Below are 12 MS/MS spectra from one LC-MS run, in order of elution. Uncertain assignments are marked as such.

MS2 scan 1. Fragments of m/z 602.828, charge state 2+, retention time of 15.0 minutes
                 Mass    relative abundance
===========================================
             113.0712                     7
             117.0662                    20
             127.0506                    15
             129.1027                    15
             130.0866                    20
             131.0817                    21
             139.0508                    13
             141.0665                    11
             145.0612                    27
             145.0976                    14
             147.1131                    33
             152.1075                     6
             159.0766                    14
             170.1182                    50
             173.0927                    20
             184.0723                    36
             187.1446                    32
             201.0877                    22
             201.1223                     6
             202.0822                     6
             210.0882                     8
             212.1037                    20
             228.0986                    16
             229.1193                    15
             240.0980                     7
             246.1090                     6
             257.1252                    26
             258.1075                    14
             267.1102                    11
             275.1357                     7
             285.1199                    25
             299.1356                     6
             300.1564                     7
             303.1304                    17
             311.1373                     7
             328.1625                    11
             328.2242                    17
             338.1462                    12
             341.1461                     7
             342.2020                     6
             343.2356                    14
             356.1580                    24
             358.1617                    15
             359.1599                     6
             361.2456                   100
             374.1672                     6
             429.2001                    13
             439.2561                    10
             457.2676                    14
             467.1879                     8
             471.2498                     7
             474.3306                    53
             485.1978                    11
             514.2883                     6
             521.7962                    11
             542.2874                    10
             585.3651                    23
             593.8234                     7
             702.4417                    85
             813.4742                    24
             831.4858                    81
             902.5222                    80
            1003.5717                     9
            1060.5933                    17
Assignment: GSGTAEVELK[hydroxyisobutyryl]K - 0.90
Formula: C51H89N13O20; Bond coverage: 8 of 10; Source protein: Pyruvate kinase PKM (Pkm, P52480); Protein positions: 126-136; Measured neutral mass: 1203.641 Da; Order not fixed by the main ion series: G1-S2, V7-E8
Marked peaks: a2 117.0662 | b2-H2O 127.0506 | y1-H2O 129.1027 | y1-NH3 130.0866 | int GT-CO 131.0817 | int GT-H2O 141.0665 | b2 145.0612 | int TA-CO 145.0976 | y1 147.1131 | int GT 159.0766 | int TA 173.0927 | b3-H2O 184.0723 | int AE 201.0877 | int EV-CO 201.1223 | b3 202.0822 | int SGT-H2O 228.0986 | int EV 229.1193 | int SGT 246.1090 | a4 275.1357 | b4-H2O 285.1199 | int AEV 300.1564 | b4 303.1304 | int LK[hydroxyisobutyryl] 328.2242 | int VEL 342.2020 | y2-H2O 343.2356 | b5-H2O 356.1580 | int EVE 358.1617 | int GTAE 359.1599 | y2 361.2456 | b5 374.1672 | int AEVE 429.2001 | int ELK[hydroxyisobutyryl]-H2O 439.2561 | int ELK[hydroxyisobutyryl] 457.2676 | int EVEL 471.2498 | y3 474.3306 | b6-H2O 485.1978 | y9-H2O++ 521.7962 | y4-H2O 585.3651 | prec-H2O++ 593.8234 | y5 702.4417 | y6-H2O 813.4742 | y6 831.4858 | y7 902.5222 | y8 1003.5717 | y9 1060.5933

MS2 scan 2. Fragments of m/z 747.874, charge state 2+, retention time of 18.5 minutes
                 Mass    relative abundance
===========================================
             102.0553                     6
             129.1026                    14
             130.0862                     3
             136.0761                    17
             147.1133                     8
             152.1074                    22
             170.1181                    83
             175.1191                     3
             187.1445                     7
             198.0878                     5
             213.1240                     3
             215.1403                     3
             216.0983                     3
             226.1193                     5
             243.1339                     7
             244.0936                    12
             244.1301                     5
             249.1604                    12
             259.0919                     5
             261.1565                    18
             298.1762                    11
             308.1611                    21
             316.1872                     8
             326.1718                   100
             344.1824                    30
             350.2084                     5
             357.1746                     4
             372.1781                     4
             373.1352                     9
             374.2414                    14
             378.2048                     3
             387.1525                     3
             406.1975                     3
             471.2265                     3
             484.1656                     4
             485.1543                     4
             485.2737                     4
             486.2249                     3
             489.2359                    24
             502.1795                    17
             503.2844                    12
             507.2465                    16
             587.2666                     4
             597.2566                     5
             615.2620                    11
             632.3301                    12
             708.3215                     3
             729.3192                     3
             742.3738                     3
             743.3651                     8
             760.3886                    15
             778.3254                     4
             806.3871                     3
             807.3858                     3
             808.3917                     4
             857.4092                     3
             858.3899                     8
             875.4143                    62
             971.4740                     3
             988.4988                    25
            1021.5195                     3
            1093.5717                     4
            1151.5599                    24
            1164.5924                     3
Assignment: EK[hydroxyisobutyryl]YIDQEELNK - 0.90
Formula: C65H103N15O25; Bond coverage: 9 of 10; Measured neutral mass: 1493.733 Da; Order not fixed by the main ion series: E1-K2
Marked peaks: a1 102.0553 | y1-H2O 129.1026 | y1-NH3 130.0862 | imm Y 136.0761 | y1 147.1133 | int EL-CO 215.1403 | int DQ-CO 216.0983 | int EL 243.1339 | int DQ 244.0936 | y2-NH3 244.1301 | int EE 259.0919 | y2 261.1565 | a2 316.1872 | b2-H2O 326.1718 | b2 344.1824 | int K[hydroxyisobutyryl]Y-CO 350.2084 | int EEL 372.1781 | int DQE 373.1352 | y3 374.2414 | int K[hydroxyisobutyryl]Y 378.2048 | int QEE 387.1525 | y4-H2O 485.2737 | int IDQE 486.2249 | b3-H2O 489.2359 | int DQEE 502.1795 | y4 503.2844 | b3 507.2465 | y5 632.3301 | y6-H2O 742.3738 | y6-NH3 743.3651 | y6 760.3886 | y7-H2O 857.4092 | y7-NH3 858.3899 | y7 875.4143 | y8-NH3 971.4740 | y8 988.4988 | y9 1151.5599

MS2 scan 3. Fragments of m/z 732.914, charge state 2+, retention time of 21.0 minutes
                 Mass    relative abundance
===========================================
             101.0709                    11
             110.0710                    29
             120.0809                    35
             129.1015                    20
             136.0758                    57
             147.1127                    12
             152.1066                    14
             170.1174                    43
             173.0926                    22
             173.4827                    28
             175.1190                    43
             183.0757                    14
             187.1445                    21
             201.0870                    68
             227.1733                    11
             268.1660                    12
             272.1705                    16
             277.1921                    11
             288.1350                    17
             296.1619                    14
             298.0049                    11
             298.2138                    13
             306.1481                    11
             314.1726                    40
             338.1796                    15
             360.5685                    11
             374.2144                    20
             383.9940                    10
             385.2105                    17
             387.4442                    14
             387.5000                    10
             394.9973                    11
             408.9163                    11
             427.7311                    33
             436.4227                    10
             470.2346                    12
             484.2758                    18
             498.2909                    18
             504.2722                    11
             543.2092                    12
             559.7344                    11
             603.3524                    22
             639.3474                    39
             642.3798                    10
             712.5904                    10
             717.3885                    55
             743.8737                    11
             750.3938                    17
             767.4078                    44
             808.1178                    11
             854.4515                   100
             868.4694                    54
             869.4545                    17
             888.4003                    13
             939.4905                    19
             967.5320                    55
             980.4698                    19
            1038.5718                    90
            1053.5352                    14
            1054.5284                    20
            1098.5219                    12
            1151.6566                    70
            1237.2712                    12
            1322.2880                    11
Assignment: EAILAIHK[hydroxyisobutyryl]EAQR - 0.90
Formula: C64H109N19O20; Bond coverage: 8 of 11; Source protein: Alpha-actinin-4 (Actn4, P57780); Protein positions: 586-597; Measured neutral mass: 1463.813 Da; Order not fixed by the main ion series: E1-A2, K8-E9, A10-Q11
Marked peaks: imm Q 101.0709 | imm H 110.0710 | a2 173.0926 | y1 175.1190 | b2-H2O 183.0757 | b2 201.0870 | b3-H2O 296.1619 | int AIL 298.2138 | b3 314.1726 | y3 374.2144 | y6++ 427.7311 | y7++ 484.2758 | b5 498.2909 | y5 717.3885 | y6 854.4515 | y7 967.5320 | y8 1038.5718 | y9 1151.6566

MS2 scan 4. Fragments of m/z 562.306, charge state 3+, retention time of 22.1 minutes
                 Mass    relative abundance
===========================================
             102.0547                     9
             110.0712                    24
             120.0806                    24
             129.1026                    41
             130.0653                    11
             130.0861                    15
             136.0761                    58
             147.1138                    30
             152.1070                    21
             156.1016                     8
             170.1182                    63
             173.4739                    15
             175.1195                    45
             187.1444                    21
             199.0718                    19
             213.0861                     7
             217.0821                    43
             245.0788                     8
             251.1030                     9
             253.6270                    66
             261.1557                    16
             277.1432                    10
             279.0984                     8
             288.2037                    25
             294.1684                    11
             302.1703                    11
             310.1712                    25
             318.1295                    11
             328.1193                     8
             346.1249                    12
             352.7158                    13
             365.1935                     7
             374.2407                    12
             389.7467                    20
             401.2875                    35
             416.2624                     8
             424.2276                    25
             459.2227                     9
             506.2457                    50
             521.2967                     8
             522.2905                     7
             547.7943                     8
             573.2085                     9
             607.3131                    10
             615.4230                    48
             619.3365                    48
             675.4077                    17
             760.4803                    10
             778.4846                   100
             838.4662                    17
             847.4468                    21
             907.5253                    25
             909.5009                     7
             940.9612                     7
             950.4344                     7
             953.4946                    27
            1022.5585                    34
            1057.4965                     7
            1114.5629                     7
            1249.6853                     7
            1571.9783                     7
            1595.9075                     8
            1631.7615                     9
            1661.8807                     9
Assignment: HRPDLIDYSK[hydroxyisobutyryl]LNK - 0.90
Formula: C75H121N21O23; Bond coverage: 9 of 12; Source protein: Alpha-actinin-2 (Actn2, Q9JI91); Protein positions: 193-205; Measured neutral mass: 1683.896 Da; Order not fixed by the main ion series: H1-R2, P3-D4, S9-K10
Marked peaks: imm H 110.0712 | y1-H2O 129.1026 | y1-NH3 130.0861 | imm Y 136.0761 | y1 147.1138 | b4++ 253.6270 | y2 261.1557 | b2-NH3 277.1432 | b2 294.1684 | b5++ 310.1712 | y3 374.2407 | b7++ 424.2276 | b4 506.2457 | b5 619.3365 | y5 675.4077 | y6 838.4662 | b7 847.4468 | y7 953.4946

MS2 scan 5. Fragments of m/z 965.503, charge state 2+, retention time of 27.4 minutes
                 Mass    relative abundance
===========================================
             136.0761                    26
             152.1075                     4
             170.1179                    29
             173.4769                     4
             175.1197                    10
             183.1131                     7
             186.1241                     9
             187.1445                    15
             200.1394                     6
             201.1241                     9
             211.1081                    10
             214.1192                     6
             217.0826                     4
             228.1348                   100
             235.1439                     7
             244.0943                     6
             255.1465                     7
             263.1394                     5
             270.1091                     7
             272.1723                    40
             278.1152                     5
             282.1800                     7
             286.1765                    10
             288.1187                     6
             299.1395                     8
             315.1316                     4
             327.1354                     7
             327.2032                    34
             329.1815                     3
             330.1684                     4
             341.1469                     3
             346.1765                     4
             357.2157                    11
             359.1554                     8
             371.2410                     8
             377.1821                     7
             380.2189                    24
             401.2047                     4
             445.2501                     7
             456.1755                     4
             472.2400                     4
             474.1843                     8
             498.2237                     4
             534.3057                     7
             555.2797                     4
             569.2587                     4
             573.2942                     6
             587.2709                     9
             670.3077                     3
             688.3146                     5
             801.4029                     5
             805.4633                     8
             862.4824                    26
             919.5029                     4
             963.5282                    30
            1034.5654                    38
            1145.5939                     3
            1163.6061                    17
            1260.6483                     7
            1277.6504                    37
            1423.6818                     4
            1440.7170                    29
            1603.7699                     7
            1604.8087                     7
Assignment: INVYYNEATGGK[hydroxyisobutyryl]YVPR - 0.90
Formula: C88H132N22O27; Bond coverage: 13 of 15; Source protein: Tubulin beta-4B chain (Tubb4b, P68372); Protein positions: 47-62; Measured neutral mass: 1928.991 Da; Order not fixed by the main ion series: I1-N2, G11-K12
Marked peaks: imm Y 136.0761 | y1 175.1197 | int NV-CO 186.1241 | a2 200.1394 | b2-NH3 211.1081 | int NV 214.1192 | b2 228.1348 | int VY-CO 235.1439 | int NE 244.0943 | y2-NH3 255.1465 | int VY 263.1394 | y2 272.1723 | int YN 278.1152 | int YY-CO 299.1395 | int NEA 315.1316 | int YY 327.1354 | b3 327.2032 | int GGK[hydroxyisobutyryl] 329.1815 | int EATG 359.1554 | y3 371.2410 | int NVY 377.1821 | y4 534.3057 | y6 805.4633 | y7 862.4824 | y8 963.5282 | y9 1034.5654 | y10-H2O 1145.5939 | y10 1163.6061 | y11 1277.6504 | y12-NH3 1423.6818 | y12 1440.7170 | y13 1603.7699

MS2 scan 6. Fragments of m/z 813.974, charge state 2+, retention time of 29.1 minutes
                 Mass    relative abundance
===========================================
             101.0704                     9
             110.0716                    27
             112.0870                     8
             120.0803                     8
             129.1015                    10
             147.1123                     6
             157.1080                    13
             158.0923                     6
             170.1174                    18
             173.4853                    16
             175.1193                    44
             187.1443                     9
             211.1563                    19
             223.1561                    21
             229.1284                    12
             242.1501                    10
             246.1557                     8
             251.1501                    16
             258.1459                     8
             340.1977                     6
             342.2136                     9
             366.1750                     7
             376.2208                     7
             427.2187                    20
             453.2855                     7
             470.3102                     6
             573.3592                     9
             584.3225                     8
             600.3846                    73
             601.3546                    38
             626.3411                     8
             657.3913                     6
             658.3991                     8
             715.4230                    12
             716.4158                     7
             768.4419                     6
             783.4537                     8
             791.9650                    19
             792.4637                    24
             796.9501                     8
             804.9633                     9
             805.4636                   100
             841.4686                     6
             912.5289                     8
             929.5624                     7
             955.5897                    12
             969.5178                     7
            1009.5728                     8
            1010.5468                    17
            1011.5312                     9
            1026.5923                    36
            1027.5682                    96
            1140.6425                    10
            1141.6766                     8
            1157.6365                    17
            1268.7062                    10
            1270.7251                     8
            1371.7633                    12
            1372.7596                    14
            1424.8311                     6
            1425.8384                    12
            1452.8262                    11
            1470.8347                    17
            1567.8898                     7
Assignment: RVTIMPK[hydroxyisobutyryl]DIQLAR - 0.90
Formula: C71H127N21O20S; Bond coverage: 11 of 12; Measured neutral mass: 1625.933 Da; Order not fixed by the main ion series: P6-K7
Marked peaks: imm Q 101.0704 | imm R-NH3 112.0870 | y1-H2O 157.1080 | y1-NH3 158.0923 | y1 175.1193 | y2-NH3 229.1284 | int IQ 242.1501 | y2 246.1557 | b3-NH3 340.1977 | y3-NH3 342.2136 | int PK[hydroxyisobutyryl]D 427.2187 | b4-NH3 453.2855 | b4 470.3102 | a5 573.3592 | b5-NH3 584.3225 | y5 600.3846 | b5 601.3546 | b10-NH3++ 626.3411 | y6 715.4230 | prec-H2O++ 804.9633 | prec-NH3++ 805.4636 | b7 912.5289 | y8-NH3 1009.5728 | b8-NH3 1010.5468 | y8 1026.5923 | b8 1027.5682 | b9 1140.6425 | y9 1157.6365 | b10 1268.7062 | y10 1270.7251 | y11 1371.7633 | y11 13C 1372.7596 | a12 1424.8311 | b12 1452.8262 | y12 1470.8347

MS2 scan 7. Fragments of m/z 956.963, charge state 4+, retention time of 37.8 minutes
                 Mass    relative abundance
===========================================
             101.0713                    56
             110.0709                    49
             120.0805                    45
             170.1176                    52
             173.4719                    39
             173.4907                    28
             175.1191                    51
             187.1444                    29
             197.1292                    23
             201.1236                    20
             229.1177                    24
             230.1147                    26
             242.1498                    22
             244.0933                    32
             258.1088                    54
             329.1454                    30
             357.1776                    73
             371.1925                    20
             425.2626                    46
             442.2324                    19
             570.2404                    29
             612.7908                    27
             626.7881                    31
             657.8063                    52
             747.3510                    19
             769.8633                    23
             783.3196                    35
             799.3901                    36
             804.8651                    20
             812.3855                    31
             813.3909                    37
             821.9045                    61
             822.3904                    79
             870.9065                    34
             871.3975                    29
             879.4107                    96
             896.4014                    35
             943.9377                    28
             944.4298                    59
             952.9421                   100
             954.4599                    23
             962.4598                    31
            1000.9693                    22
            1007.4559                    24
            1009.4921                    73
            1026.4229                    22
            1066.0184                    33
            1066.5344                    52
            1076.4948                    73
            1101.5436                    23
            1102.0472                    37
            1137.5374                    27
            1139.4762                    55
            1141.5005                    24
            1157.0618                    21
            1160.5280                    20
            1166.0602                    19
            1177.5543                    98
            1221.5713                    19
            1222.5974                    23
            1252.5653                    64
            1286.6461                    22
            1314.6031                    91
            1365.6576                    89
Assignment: IDQLEC[Carbamidomethyl]DHQLIQEALIFDNK[hydroxyisobutyryl]HTNYNMEHIR as its M+1 isotope - 0.90
Formula: C165H255N47O54S2; Bond coverage: 19 of 29; Source protein: Alpha-actinin-1 (Actn1, Q7TPR4); Protein positions: 685-714; Measured neutral mass: 3823.823 Da (M+1 peak); Order not fixed by the main ion series: I1-D2, L4-Q9, N19-K20, N25-E27, H28-I29
Marked peaks: imm Q 101.0713 | imm H 110.0709 | imm F 120.0805 | y1 175.1191 | a2 201.1236 | b2 229.1177 | int QE-CO 230.1147 | int QL 242.1498 | int DQ 244.0933 | int QE 258.1088 | int QEA 329.1454 | b3 357.1776 | int QLE 371.1925 | y3 425.2626 | int IQEA 442.2324 | b9++ 570.2404 | b10++ 626.7881 | y10++ 657.8063 | b12++ 747.3510 | y6 799.3901 | y12-NH3++ 813.3909 | y12++ 821.9045 | y13-NH3++ 870.9065 | y13++ 879.4107 | y14-H2O++ 943.9377 | y7-H2O 944.4298 | y14++ 952.9421 | y7 962.4598 | y15-NH3++ 1000.9693 | y15++ 1009.4921 | y16++ 1066.0184 | y8 1076.4948 | y17++ 1101.5436 | y17++ 13C 1102.0472 | b9 1139.4762 | y18-H2O++ 1157.0618 | y9-NH3 1160.5280 | y18++ 1166.0602 | y9 1177.5543 | y19-NH3++ 1221.5713 | b10 1252.5653 | y20++ 1286.6461 | y10 1314.6031 | b11 1365.6576

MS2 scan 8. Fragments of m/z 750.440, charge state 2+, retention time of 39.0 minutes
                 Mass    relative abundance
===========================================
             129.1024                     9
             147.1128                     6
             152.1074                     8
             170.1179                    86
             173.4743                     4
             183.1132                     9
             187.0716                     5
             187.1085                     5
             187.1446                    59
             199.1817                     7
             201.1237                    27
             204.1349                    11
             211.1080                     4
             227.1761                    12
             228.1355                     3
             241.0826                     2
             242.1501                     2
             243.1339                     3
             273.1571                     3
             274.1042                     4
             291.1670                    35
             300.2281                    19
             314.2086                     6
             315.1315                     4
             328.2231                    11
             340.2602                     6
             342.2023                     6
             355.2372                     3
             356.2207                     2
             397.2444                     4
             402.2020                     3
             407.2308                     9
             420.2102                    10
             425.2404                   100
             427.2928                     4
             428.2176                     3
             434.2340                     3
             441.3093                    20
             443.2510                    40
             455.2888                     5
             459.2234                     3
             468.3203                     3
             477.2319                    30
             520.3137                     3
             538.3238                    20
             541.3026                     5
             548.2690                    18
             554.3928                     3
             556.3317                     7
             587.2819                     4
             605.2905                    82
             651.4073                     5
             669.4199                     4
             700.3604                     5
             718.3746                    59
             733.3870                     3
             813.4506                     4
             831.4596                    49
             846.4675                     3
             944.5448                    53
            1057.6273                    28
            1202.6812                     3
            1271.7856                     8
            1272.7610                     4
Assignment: EVK[hydroxyisobutyryl]LLLLGAGESGK - 0.90
Formula: C67H118N16O22; Bond coverage: 11 of 13; Measured neutral mass: 1498.865 Da; Order not fixed by the main ion series: E1-K3
Marked peaks: y1-H2O 129.1024 | y1 147.1128 | int GE 187.0716 | y2-NH3 187.1085 | int LL-CO 199.1817 | a2 201.1237 | y2 204.1349 | b2-H2O 211.1080 | int LL 227.1761 | int LGA 242.1501 | y3-H2O 273.1571 | int GES 274.1042 | y3 291.1670 | int K[hydroxyisobutyryl]L-CO 300.2281 | int VK[hydroxyisobutyryl] 314.2086 | int GAGE 315.1315 | int K[hydroxyisobutyryl]L 328.2231 | int LLL 340.2602 | int LLGA 355.2372 | y4-H2O 402.2020 | y9-H2O++ 407.2308 | y4 420.2102 | b3-H2O 425.2404 | int VK[hydroxyisobutyryl]L 427.2928 | int K[hydroxyisobutyryl]LL 441.3093 | b3 443.2510 | y5-H2O 459.2234 | y5 477.2319 | y11-H2O++ 520.3137 | b4-H2O 538.3238 | y6 548.2690 | int K[hydroxyisobutyryl]LLL 554.3928 | b4 556.3317 | y7-H2O 587.2819 | y7 605.2905 | b5-H2O 651.4073 | b5 669.4199 | y8-H2O 700.3604 | y8 718.3746 | y9-H2O 813.4506 | y9 831.4596 | y10 944.5448 | y11 1057.6273

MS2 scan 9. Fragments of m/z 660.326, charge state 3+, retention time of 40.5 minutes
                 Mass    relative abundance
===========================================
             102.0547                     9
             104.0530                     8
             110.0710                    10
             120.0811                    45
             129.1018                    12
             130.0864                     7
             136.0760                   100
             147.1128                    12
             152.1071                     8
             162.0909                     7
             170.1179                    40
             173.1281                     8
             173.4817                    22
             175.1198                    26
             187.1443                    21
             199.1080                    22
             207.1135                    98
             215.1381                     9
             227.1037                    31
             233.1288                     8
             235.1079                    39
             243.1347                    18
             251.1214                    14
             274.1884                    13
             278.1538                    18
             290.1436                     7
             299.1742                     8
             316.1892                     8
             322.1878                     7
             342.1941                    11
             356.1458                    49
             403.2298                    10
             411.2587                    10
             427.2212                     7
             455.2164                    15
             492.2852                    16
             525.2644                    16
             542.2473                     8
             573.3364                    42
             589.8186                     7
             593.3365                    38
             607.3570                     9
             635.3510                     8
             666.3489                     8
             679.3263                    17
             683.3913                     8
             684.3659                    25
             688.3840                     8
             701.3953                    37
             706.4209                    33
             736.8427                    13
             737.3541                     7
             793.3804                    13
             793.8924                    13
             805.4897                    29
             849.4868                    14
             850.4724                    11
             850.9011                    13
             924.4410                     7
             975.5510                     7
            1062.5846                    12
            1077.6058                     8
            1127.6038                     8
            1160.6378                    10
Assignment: SFYPEEVSSM[Oxidation]VLTK[hydroxyisobutyryl]MK as its M+1 isotope - 0.40
Measured neutral mass: 1977.956 Da (M+1 peak)
Marked peaks: imm E 102.0547 | imm M 104.0530 | imm F 120.0811 | y1-H2O 129.1018 | y1-NH3 130.0864 | imm Y 136.0760 | y1 147.1128 | a2 207.1135 | b2 235.1079 | y2 278.1538 | int PEE 356.1458 | int PEEV 455.2164 | y3 492.2852 | int PEEVS 542.2473 | y4 593.3365 | y5 706.4209 | y6 805.4897 | b14++ 850.9011 | y8-CH4SO 975.5510 | y9-CH4SO 1062.5846

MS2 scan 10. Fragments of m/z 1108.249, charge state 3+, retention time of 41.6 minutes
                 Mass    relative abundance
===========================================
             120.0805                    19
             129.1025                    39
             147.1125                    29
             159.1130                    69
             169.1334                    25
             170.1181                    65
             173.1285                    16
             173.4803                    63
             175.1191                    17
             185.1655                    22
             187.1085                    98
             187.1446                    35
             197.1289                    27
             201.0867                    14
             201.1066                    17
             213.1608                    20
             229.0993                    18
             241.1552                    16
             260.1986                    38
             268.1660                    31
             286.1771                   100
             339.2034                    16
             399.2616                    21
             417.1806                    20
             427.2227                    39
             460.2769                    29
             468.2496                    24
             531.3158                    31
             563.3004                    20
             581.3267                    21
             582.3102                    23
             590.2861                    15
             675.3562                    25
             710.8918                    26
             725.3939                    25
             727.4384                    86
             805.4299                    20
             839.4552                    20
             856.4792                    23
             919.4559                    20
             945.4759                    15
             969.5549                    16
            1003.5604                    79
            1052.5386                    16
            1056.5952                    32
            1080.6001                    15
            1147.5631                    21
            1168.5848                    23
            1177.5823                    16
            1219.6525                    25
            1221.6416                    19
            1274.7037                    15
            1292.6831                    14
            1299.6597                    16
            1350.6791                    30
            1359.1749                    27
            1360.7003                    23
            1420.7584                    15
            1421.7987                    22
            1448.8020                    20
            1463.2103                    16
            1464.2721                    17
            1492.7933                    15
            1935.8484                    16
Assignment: SVVLMSHLGRPDGVPMPDK[hydroxyisobutyryl]YSLEPVAAELK as its M+1 isotope - 0.90
Formula: C148H241N37O45S2; Bond coverage: 15 of 29; Source protein: Phosphoglycerate kinase 1 (Pgk1, P09411); Protein positions: 57-86; Measured neutral mass: 3321.725 Da (M+1 peak); Order not fixed by the main ion series: S1-V2, M5-R10, P11-D12, V14-K19, P24-V25, A27-E28
Marked peaks: y1-H2O 129.1025 | y1 147.1125 | a2 159.1130 | int VP-CO 169.1334 | int VL-CO 185.1655 | b2 187.1085 | int VP 197.1289 | int AE 201.0867 | int PM-CO 201.1066 | int VL 213.1608 | int PM 229.0993 | y2 260.1986 | b3-H2O 268.1660 | b3 286.1771 | int PVAA 339.2034 | b4 399.2616 | int PDK[hydroxyisobutyryl] 427.2227 | y4 460.2769 | int PVAAE 468.2496 | y5 531.3158 | int PDK[hydroxyisobutyryl]Y 590.2861 | b13++ 675.3562 | y7 727.4384 | y8-NH3 839.4552 | y8 856.4792 | y9 969.5549 | y10 1056.5952 | b10 1080.6001 | b21-NH3++ 1168.5848 | y11 1219.6525 | b12 1292.6831

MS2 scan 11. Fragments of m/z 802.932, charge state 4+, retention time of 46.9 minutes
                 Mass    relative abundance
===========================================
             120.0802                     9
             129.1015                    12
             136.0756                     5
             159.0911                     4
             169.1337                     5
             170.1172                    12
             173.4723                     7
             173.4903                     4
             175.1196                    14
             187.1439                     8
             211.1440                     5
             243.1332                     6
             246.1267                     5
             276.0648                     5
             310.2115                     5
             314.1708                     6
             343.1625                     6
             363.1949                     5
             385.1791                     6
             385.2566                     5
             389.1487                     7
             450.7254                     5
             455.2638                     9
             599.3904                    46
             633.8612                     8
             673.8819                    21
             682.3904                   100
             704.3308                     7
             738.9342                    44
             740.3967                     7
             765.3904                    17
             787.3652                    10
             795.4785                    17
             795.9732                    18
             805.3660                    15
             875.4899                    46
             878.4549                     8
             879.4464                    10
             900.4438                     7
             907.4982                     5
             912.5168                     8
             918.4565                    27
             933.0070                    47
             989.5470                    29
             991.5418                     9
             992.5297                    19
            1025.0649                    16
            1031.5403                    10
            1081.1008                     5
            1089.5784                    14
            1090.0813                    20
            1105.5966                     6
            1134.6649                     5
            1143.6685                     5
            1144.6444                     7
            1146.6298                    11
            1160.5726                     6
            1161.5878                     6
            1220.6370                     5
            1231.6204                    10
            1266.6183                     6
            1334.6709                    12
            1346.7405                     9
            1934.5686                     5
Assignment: KDGSASGTTLLEALDC[Carbamidomethyl]ILPPTRPTDK[hydroxyisobutyryl]PLR - 0.90
Formula: C138H234N38O47S; Bond coverage: 15 of 28; Source protein: Elongation factor 1-alpha 1 (Eef1a1, P10126); Protein positions: 219-247; Measured neutral mass: 3207.699 Da; Order not fixed by the main ion series: K1-T9, P20-R22, P23-D25, P27-L28
Marked peaks: y1 175.1196 | int LP 211.1440 | int LE 243.1332 | int DC[Carbamidomethyl] 276.0648 | int LEA 314.1708 | y3 385.2566 | int LDC[Carbamidomethyl] 389.1487 | b10-H2O++ 450.7254 | y11+++ 455.2638 | y4 599.3904 | y10++ 633.8612 | y11-NH3++ 673.8819 | y11++ 682.3904 | y12++ 738.9342 | b9-H2O 787.3652 | y13++ 795.4785 | y13++ 13C 795.9732 | b9 805.3660 | y14++ 875.4899 | b10-H2O 900.4438 | y7 912.5168 | b10 918.4565 | y15++ 933.0070 | y16++ 989.5470 | y17++ 1025.0649 | b11 1031.5403 | y18++ 1089.5784 | y18++ 13C 1090.0813 | b12 1160.5726 | b13 1231.6204 | y11-NH3 1346.7405

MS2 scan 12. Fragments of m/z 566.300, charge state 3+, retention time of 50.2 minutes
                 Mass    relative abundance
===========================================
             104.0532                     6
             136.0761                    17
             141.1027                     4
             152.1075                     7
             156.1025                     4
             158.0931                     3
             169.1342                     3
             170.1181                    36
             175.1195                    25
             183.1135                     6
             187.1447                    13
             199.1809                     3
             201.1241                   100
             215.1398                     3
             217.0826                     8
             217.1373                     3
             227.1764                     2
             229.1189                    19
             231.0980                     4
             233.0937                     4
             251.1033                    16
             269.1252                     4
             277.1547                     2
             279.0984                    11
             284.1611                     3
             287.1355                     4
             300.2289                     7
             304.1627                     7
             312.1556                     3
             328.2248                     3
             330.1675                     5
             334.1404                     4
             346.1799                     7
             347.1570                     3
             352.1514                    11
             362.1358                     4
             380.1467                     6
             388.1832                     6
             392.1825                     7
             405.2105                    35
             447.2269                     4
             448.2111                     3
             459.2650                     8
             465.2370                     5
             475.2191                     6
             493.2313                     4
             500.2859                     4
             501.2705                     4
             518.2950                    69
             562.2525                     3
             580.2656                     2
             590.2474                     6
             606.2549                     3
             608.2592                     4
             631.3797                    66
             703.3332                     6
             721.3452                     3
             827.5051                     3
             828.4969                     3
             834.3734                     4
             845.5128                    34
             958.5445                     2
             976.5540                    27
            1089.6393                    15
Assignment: DLTDYLMK[hydroxyisobutyryl]ILTER - 0.90
Formula: C75H125N17O25S; Bond coverage: 10 of 12; Measured neutral mass: 1695.878 Da; Order not fixed by the main ion series: D1-L2, D4-Y5
Marked peaks: imm M 104.0532 | imm Y 136.0761 | y1-NH3 158.0931 | y1 175.1195 | int LT-CO 187.1447 | int IL-CO 199.1809 | a2 201.1241 | int LT 215.1398 | int TD 217.0826 | int IL 227.1764 | b2 229.1189 | int TE 231.0980 | int DY-CO 251.1033 | int YL 277.1547 | int DY 279.0984 | y2-NH3 287.1355 | int K[hydroxyisobutyryl]I-CO 300.2289 | y2 304.1627 | b3-H2O 312.1556 | int K[hydroxyisobutyryl]I 328.2248 | b3 330.1675 | int MK[hydroxyisobutyryl] 346.1799 | int TDY-H2O 362.1358 | int TDY 380.1467 | y3-NH3 388.1832 | int DYL 392.1825 | y3 405.2105 | int LMK[hydroxyisobutyryl] 459.2650 | int LTDY 493.2313 | y4-H2O 500.2859 | y4-NH3 501.2705 | y4 518.2950 | a5 580.2656 | b5-H2O 590.2474 | b5 608.2592 | y5 631.3797 | b6-H2O 703.3332 | b6 721.3452 | y6-H2O 827.5051 | b7-H2O 834.3734 | y6 845.5128 | y7-H2O 958.5445 | y7 976.5540 | y8 1089.6393

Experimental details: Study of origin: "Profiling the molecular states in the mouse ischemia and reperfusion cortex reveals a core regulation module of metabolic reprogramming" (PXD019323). The sample material stems from Mus musculus. The study examines how lactate accumulating during the ischemia stage of ischemic stroke affects brain injury through protein lysine lactylation. Label-free proteome and lactylproteome profiling compared mouse ischemic cortex from sham mice, mice after 6 h ischemia, and mice after 1.5 h ischemia plus 24 h reperfusion, with three replicates per group. Proteins were digested with trypsin. How were the spectra acquired? On Q Exactive Plus, using HCD.